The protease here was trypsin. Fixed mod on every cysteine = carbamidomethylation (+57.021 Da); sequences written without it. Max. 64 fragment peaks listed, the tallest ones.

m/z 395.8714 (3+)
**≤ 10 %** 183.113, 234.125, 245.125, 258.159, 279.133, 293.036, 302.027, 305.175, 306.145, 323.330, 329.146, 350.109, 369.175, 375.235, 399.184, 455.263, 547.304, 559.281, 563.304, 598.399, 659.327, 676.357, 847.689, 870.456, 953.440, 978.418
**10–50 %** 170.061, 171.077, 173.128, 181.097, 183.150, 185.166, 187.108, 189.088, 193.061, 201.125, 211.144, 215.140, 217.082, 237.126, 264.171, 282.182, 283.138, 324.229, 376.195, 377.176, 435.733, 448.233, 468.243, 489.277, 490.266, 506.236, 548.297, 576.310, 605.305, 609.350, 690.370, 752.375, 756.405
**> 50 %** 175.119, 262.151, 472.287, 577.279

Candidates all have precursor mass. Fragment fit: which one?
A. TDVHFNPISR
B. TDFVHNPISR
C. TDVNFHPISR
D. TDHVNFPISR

Answer C: TDVNFHPISR. Matched b and y ions per candidate: 7 for A, 5 for B, 9 for C and 5 for D.

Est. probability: 99%
Ion assignments:
| m/z | ion |
|---|---|
| 175.119 | y_1 |
| 189.088 | a_2 |
| 217.082 | b_2 |
| 245.125 | y_2-NH3 |
| 262.151 | y_2 |
| 305.175 | y_5 2+ |
| 329.146 | internal-DVN |
| 375.235 | y_3 |
| 435.733 | y_7 2+ |
| 455.263 | y_4-NH3 |
| 472.287 | y_4 |
| 609.350 | y_5 |
| 870.456 | y_7 |